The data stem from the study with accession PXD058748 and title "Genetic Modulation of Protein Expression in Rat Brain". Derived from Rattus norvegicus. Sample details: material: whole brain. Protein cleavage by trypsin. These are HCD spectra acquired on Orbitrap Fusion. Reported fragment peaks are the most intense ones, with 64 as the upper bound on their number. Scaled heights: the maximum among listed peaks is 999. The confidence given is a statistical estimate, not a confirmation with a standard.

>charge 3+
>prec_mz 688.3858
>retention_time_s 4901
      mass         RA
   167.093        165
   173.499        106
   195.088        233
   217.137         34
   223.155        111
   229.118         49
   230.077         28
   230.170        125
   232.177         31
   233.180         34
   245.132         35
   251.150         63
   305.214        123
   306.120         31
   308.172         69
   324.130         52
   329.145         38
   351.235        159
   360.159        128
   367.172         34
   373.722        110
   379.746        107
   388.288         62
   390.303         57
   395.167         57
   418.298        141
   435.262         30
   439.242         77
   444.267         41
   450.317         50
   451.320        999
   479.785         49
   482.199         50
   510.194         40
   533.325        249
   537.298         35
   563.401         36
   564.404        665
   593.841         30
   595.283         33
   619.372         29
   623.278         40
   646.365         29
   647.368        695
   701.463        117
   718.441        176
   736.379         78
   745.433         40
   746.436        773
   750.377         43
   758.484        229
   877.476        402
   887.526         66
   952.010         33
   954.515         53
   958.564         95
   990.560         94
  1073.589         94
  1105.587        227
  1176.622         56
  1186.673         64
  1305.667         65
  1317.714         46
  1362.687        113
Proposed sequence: [+304.2071]-LDNVMLDAEGHIK[+304.2071] (0.99)
Modified residues: a TMTpro tag on the N-terminus and a TMTpro tag on K13 | Chemical formula: C78[13C]14H153N19[15N]4O27S | Monoisotopic mass: 2062.1378 Da | Precursor mass error: -1.1 ppm | Explained intensity: 87% | Bonds covered: 12 of 12 | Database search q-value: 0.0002 | Protein match: Protein kinase C gamma type (Prkcg, P63319) | Residues the ladder does not order: none
Peak annotations:
167.093	GH-28 internal
195.088	GH internal
217.137	ML-28 internal
223.155	HI-28 internal
229.118	LD internal
230.077	DN internal
245.132	ML internal
251.150	HI internal
305.214	intact tag
306.120	EGH-18 internal
308.172	GHI internal
324.130	EGH internal
329.145	DNV internal
351.235	y3^2
360.159	MLD internal
379.746	y4^2
390.303	a1
395.167	AEGH internal
418.298	b1
435.262	y5-18^2
444.267	y5^2
451.320	y1
479.785	y6^2
533.325	b2
537.298	y7^2
564.404	y2
593.841	y8^2
619.372	a3
647.368	b3
701.463	y3
718.441	a4
746.436	b4
750.377	b11^2
758.484	y4
877.476	b5
887.526	y5
958.564	y6
990.560	b6
1073.589	y7
1105.587	b7
1176.622	b8
1186.673	y8
1305.667	b9
1317.714	y9
1362.687	b10